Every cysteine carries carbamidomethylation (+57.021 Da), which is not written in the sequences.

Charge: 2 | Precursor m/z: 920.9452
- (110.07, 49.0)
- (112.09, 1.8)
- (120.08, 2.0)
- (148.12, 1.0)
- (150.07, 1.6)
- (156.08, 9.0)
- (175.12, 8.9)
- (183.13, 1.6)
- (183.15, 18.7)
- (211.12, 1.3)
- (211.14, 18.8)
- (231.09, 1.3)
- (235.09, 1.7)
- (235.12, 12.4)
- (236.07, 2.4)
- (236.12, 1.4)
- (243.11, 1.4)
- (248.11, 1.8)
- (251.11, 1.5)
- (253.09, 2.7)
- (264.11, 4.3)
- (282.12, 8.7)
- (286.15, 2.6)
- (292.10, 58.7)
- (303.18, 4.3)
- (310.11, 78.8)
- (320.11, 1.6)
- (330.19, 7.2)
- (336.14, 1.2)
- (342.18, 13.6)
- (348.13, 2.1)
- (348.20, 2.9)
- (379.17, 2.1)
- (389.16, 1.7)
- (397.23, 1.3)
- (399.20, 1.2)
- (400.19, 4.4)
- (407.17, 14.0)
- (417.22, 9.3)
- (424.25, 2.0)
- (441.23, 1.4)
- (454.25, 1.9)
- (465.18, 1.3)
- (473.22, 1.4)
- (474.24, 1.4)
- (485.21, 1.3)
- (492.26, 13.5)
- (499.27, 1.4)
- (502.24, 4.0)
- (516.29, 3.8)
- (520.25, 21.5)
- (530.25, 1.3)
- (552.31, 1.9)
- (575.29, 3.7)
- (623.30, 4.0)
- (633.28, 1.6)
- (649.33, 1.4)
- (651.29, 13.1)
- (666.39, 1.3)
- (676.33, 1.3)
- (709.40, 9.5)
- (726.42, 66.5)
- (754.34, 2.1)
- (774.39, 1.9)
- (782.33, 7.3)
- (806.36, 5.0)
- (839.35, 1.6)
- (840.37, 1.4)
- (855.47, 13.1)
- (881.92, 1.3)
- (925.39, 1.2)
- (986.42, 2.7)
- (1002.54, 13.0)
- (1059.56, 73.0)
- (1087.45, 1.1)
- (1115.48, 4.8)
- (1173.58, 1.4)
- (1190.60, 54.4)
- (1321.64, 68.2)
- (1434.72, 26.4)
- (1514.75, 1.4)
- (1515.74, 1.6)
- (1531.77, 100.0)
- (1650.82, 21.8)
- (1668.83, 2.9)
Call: GDHPIMMGFEPLVNQR, probability 0.99
Modifications: none
Formula: C80H125N23O23S2
Mass error: -0.1 ppm
Explained intensity: 92%
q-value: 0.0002
Neutral mass: 1839.876 Da
Stretches of unproven order: G1-D2, P11-L12
What each peak is:
m/z 110.07: H immonium
m/z 112.09: R-NH3 immonium
m/z 120.08: F immonium
m/z 175.12: y1
m/z 183.15: internal-PI-CO
m/z 211.14: internal-PI
m/z 235.12: internal-HP
m/z 243.11: internal-NQ
m/z 253.09: internal-DH
m/z 282.12: a3
m/z 286.15: y2-NH3
m/z 292.10: b3-H2O
m/z 303.18: y2
m/z 310.11: b3
m/z 320.11: internal-MMG
m/z 342.18: internal-PIM
m/z 348.20: internal-HPI
m/z 379.17: a4
m/z 389.16: b4-H2O
m/z 400.19: y3-NH3
m/z 407.17: b4
m/z 417.22: y3
m/z 424.25: internal-PLVN
m/z 465.18: internal-MGFE
m/z 492.26: a5
m/z 499.27: y4-NH3
m/z 502.24: b5-H2O
m/z 516.29: y4
m/z 520.25: b5
m/z 530.25: internal-PIMMG
m/z 552.31: internal-PLVNQ
m/z 623.30: a6
m/z 633.28: b6-H2O
m/z 651.29: b6
m/z 709.40: y6-NH3
m/z 726.42: y6
m/z 754.34: a7
m/z 782.33: b7
m/z 839.35: b8
m/z 855.47: y7
m/z 986.42: b9
m/z 1002.54: y8
m/z 1059.56: y9
m/z 1190.60: y10
m/z 1321.64: y11
m/z 1434.72: y12
m/z 1514.75: y13-NH3
m/z 1531.77: y13
m/z 1650.82: y14-H2O
m/z 1668.83: y14

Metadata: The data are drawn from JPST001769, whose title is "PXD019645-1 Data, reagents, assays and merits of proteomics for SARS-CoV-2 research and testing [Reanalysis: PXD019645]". The protein sample was treated with trypsin for digestion. Measurements were performed with Orbitrap Fusion Lumos as the instrument.